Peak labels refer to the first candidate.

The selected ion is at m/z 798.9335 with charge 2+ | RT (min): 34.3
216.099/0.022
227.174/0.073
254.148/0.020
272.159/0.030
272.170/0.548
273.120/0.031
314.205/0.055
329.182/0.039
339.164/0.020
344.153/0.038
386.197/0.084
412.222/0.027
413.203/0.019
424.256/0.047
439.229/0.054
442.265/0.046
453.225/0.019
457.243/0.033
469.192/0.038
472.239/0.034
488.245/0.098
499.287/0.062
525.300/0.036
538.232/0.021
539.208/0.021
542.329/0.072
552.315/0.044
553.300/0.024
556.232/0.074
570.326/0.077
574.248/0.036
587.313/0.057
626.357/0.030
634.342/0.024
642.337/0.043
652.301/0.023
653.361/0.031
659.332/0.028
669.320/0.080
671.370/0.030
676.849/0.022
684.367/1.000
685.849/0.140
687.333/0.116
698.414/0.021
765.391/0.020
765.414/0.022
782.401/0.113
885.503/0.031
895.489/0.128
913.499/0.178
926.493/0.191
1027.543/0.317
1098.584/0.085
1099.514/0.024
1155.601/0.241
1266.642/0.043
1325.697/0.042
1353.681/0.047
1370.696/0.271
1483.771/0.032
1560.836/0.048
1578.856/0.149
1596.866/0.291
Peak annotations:
- y_6, 684.367
- y_2, 272.170
- y_9, 1027.543
- prec, 1596.866
- y_13, 1370.696
- y_11, 1155.601
- y_8, 926.493
- b_9, 913.499
- y_13(2+), 685.849
- b_9-H2O, 895.489
- b_8-H2O, 782.401
- y_4, 488.245
- y_10, 1098.584
- b_6, 570.326
- b_2, 227.174
- a_6, 542.329
- b_5, 499.287
- y_5, 587.313
- b_3, 314.205
- b_4-H2O, 424.256
- y_13-NH3, 1353.681
- b_4, 442.265
- b_6-H2O, 552.315
- y_12(2+), 642.337
- y_12-NH3, 1266.642
- b_13, 1325.697
- LSQ internal, 329.182
- y_14, 1483.771
- a_9, 885.503
- SQG internal, 273.120
- b_7-H2O, 653.361
- b_7, 671.370
- b_6-NH3, 553.300
- y_13-H2O(2+), 676.849
- SQ internal, 216.099
- PVTD internal, 413.203
Putative IDs: {"LLSQGATELPVTDPR": "99%"}
Calculated monoisotopic mass: 1595.8519 Da; Mass error: +0.4 ppm; Intensity explained: 80%; Cleavages seen: 11 of 14; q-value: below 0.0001; Protein match: UDP-N-acetylglucosamine 4,6-dehydratase (CCNA_00233, A0A0H3C4S3); Position in protein: 198-212; Species: Caulobacter vibrioides; Residues whose order the peaks leave open: E8-L9, T12-D13, P14-R15

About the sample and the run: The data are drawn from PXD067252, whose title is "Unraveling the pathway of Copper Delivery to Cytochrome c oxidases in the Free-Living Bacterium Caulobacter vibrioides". organism=Caulobacter vibrioides NA1000. The sample was digested using trypsin. Instrument of acquisition: timsTOF Pro.